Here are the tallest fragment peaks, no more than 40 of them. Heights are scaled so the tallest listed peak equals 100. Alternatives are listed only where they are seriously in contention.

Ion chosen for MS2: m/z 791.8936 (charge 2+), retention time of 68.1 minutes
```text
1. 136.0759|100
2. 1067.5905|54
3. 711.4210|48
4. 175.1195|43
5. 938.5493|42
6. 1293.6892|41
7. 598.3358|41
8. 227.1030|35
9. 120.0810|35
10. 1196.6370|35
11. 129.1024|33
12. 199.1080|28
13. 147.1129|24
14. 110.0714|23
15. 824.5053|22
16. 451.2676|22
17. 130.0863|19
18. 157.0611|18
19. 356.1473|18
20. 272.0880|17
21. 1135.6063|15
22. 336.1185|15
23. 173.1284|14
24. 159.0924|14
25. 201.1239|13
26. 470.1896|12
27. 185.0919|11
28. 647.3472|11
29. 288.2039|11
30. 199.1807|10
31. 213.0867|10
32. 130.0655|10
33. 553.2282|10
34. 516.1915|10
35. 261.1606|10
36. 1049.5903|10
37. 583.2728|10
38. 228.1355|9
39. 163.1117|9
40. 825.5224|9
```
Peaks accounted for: 175.1195 [y1 +R], 288.2039 [y2 +L], 451.2676 [y3 +Y], 598.3358 [y4 +F], 711.4210 [y5 +L], 824.5053 [y6 +L], 938.5493 [y7 +N], 1067.5905 [y8 +E], 1196.6370 [y9 +E], 1293.6892 [y10 +P], 647.3472 [y10++], 516.1915 [b5], 1049.5903 [y8-H2O], 157.0611 [b2-H2O], 272.0880 [b3-H2O], 185.0919 [internal-DP-CO], 199.1080 [internal-PE-CO], 213.0867 [internal-DP], 227.1030 [internal-PE], 228.1355 [internal-NL], 261.1606 [internal-LF], 356.1473 [internal-PEE], 470.1896 [internal-PEEN], 583.2728 [internal-PEENL], 120.0810 [immonium F], 136.0759 [immonium Y]
Putative peptide: SSDPEENLLFYLR [99%]
Mods: none; Theoretical neutral mass: 1581.7675 Da; Share of listed intensity explained: 76%; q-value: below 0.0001

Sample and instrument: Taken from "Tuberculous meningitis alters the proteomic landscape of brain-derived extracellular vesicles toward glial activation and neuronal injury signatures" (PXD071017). This one is from Oryctolagus cuniculus. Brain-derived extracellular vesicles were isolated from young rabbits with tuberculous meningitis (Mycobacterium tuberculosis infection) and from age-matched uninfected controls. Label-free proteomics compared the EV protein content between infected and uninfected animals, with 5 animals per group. Experimental condition: material: brain-derived extracellular vesicles. Proteins were cut into peptides with trypsin. Data were collected on Orbitrap Exploris 240.